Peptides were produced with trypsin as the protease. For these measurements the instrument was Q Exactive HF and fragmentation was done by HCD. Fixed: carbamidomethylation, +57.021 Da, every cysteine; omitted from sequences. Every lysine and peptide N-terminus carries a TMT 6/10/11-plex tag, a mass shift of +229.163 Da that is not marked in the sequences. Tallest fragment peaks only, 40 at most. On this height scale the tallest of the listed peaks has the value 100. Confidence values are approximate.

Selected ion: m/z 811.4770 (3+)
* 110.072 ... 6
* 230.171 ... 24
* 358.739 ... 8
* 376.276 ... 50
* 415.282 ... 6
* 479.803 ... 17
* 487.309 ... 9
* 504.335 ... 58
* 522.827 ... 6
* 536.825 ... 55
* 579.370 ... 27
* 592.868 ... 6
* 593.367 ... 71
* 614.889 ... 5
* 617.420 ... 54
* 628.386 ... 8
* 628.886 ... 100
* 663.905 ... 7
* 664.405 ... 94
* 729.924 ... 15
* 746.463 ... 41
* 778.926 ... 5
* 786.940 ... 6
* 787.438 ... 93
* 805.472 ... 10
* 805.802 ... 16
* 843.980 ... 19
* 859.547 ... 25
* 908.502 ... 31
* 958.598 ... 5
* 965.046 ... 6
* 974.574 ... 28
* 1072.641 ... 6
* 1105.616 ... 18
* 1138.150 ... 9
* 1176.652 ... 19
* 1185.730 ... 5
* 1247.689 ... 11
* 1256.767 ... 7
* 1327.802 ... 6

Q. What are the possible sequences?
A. KELENLAAMDLELQK
Estimated probability: 0.99
Other possibilities: -

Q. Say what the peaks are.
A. 230.171 -> intact tag | 358.739 -> b2++ | 376.276 -> y1 | 415.282 -> b3++ | 479.803 -> b4++ | 487.309 -> y2-NH3 | 504.335 -> y2 | 536.825 -> b5++ | 593.367 -> b6++ | 617.420 -> y3 | 628.886 -> b7++ | 664.405 -> b8++ | 729.924 -> b9++ | 746.463 -> y4 | 778.926 -> b10-NH3++ | 787.438 -> b10++ | 805.472 -> precursor-H2O+++ | 805.802 -> precursor-NH3+++ | 843.980 -> b11++ | 859.547 -> y5 | 908.502 -> b12++ | 958.598 -> b4 | 965.046 -> b13++ | 974.574 -> y6 | 1072.641 -> b5 | 1105.616 -> y7 | 1176.652 -> y8 | 1185.730 -> b6 | 1247.689 -> y9 | 1256.767 -> b7 | 1327.802 -> b8

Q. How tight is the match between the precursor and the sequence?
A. Against the calculated m/z of 811.4728, the error is +5.2 ppm.

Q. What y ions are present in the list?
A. y1, y2, y3, y4, y5, y6, y7, y8 and y9.

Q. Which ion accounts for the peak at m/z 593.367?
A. mz=593.367; ion=b6++; description=the first 6 residues (KELENL), charge 2+